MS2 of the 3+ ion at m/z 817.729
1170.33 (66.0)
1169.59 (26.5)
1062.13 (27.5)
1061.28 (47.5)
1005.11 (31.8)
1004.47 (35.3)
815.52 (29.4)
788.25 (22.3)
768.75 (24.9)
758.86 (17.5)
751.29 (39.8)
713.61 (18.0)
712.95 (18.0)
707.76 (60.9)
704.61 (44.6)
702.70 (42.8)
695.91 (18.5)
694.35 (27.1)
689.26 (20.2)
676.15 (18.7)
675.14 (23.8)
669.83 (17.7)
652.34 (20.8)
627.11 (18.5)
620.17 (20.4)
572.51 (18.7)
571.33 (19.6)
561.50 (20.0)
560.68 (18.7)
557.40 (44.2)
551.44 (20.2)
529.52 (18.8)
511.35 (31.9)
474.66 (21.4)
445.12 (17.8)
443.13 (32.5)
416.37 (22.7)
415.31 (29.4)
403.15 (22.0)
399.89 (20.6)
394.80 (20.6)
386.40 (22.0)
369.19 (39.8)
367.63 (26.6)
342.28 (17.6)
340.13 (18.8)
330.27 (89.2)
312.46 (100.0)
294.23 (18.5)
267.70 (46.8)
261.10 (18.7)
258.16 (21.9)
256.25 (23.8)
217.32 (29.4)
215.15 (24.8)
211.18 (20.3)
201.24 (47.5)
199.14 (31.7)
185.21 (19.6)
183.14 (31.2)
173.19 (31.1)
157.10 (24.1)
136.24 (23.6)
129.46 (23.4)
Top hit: ISELGSQLSDEAVEDGLFHEFK selected as M+1 - favoured, 80%
Peaks accounted for:
1170.33 (66.0) ?
1169.59 (26.5) ?
1062.13 (27.5) ?
1061.28 (47.5) y19(2+)
1005.11 (31.8) ?
1004.47 (35.3) y18(2+)
815.52 (29.4) ?
788.25 (22.3) ?
768.75 (24.9) y13(2+)
758.86 (17.5) ?
751.29 (39.8) ?
713.61 (18.0) ?
712.95 (18.0) ?
707.76 (60.9) y19(3+) or y5
704.61 (44.6) ?
702.70 (42.8) ?
695.91 (18.5) ?
694.35 (27.1) ?
689.26 (20.2) ?
676.15 (18.7) ?
675.14 (23.8) ?
669.83 (17.7) ?
652.34 (20.8) ?
627.11 (18.5) ?
620.17 (20.4) ?
572.51 (18.7) ?
571.33 (19.6) b11-H2O(2+)
561.50 (20.0) y9(2+)
560.68 (18.7) ?
557.40 (44.2) ?
551.44 (20.2) ?
529.52 (18.8) ?
511.35 (31.9) ?
474.66 (21.4) y12(3+)
445.12 (17.8) ?
443.13 (32.5) b4
416.37 (22.7) ?
415.31 (29.4) ?
403.15 (22.0) ?
399.89 (20.6) ?
394.80 (20.6) ?
386.40 (22.0) ?
369.19 (39.8) ?
367.63 (26.6) ?
342.28 (17.6) ?
340.13 (18.8) ?
330.27 (89.2) b3
312.46 (100.0) ?
294.23 (18.5) y2
267.70 (46.8) ?
261.10 (18.7) ?
258.16 (21.9) ?
256.25 (23.8) ?
217.32 (29.4) ?
215.15 (24.8) ?
211.18 (20.3) ?
201.24 (47.5) b2
199.14 (31.7) ?
185.21 (19.6) ?
183.14 (31.2) b2-H2O
173.19 (31.1) a2
157.10 (24.1) ?
136.24 (23.6) ?
129.46 (23.4) ?

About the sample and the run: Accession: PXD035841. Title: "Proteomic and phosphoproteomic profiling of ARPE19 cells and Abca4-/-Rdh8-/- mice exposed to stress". The study covers Homo sapiens and Mus musculus. The sample: genotype: Abca4-/-Rdh8-/- double knockout; material: retina. Protein digestion was performed with trypsin. Peptides were fragmented with HCD and the spectra were recorded on Orbitrap Fusion Lumos. Fragment masses are of low resolution, good to about 0.5 m/z.